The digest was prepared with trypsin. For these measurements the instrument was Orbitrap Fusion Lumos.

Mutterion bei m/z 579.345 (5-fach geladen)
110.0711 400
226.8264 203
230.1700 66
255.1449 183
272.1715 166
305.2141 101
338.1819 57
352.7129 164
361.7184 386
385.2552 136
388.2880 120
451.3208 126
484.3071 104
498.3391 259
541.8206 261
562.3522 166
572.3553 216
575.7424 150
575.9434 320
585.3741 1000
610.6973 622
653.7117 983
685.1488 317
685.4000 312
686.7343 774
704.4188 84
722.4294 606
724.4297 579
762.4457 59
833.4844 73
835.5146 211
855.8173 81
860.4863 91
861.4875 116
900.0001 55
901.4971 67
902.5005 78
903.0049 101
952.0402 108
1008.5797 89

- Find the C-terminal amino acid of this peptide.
  R (arginine).

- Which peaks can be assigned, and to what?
  272.17 [y2 +PR], 385.26 [y3 +L], 498.34 [y4 +L], 585.37 [y5 +S], 722.43 [y6 +H], 361.72 [y6(2+)], 835.51 [y7 +L], 484.31 [b3(2+) +(+304.21)-TEK(+304.21)], 541.82 [b4(2+) +D], 572.36 [b7(3+) +SLK(+304.21)], 610.70 [b8(3+) +D], 653.71 [b9(3+) +E], 686.73 [b10(3+) +V], 724.43 [b11(3+) +L], 255.14 [y2-NH3], 704.42 [y6-H2O], 352.71 [y6-H2O(2+)], 575.74 [precursor-H2O(5+)], 575.94 [precursor-NH3(5+)], 338.18 [LHS internal], 562.35 [EK(+304.21) internal], 110.07 [H immonium], 305.21 [intact tag]

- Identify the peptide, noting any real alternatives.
  (+304.21)-TEK(+304.21)DSLK(+304.21)DEVLHSLLPR
Confidence: near certain, 99%

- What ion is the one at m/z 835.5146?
  m/z 835.5146 = y7; the last 7 residues (LHSLLPR), charge 1+.

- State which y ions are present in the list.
  y2, y3, y4, y5, y6 and y7.